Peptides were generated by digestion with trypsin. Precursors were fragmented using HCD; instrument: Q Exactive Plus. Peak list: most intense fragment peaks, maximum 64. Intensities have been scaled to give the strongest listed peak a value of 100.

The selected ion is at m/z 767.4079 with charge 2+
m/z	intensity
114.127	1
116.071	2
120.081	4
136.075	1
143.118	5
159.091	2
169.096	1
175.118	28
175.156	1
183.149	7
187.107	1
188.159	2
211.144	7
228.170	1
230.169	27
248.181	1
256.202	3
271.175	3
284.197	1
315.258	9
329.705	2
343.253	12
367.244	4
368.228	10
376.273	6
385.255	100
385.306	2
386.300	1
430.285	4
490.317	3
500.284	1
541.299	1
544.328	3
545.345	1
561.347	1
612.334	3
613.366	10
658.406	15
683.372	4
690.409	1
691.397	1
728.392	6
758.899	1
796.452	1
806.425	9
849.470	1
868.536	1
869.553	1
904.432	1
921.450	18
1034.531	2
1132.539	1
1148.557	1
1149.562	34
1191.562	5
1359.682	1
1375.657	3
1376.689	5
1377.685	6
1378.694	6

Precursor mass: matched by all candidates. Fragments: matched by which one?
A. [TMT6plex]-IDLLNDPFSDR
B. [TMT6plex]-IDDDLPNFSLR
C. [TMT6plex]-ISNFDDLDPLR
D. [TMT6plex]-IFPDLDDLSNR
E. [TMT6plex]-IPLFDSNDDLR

Option C: [TMT6plex]-ISNFDDLDPLR. Tally of matched b and y ions: 4 for A, 4 for B, 14 for C, 5 for D and 4 for E.

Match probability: 0.99
Fragment annotation: 120.081 -> imm F | 175.118 -> y1 | 183.149 -> int(PL-CO) | 211.144 -> int(PL) | 230.169 -> intact tag | 271.175 -> y2-NH3 | 315.258 -> a1 | 343.253 -> b1 | 367.244 -> y3-H2O | 368.228 -> y3-NH3 | 385.255 -> y3 | 430.285 -> b2 | 500.284 -> y4 | 544.328 -> b3 | 613.366 -> y5 | 691.397 -> b4 | 728.392 -> y6 | 758.899 -> precursor-NH3 2+ | 806.425 -> b5 | 904.432 -> b6-NH3 | 921.450 -> b6 | 1034.531 -> b7 | 1132.539 -> b8-NH3 | 1149.562 -> b8 | 1191.562 -> y10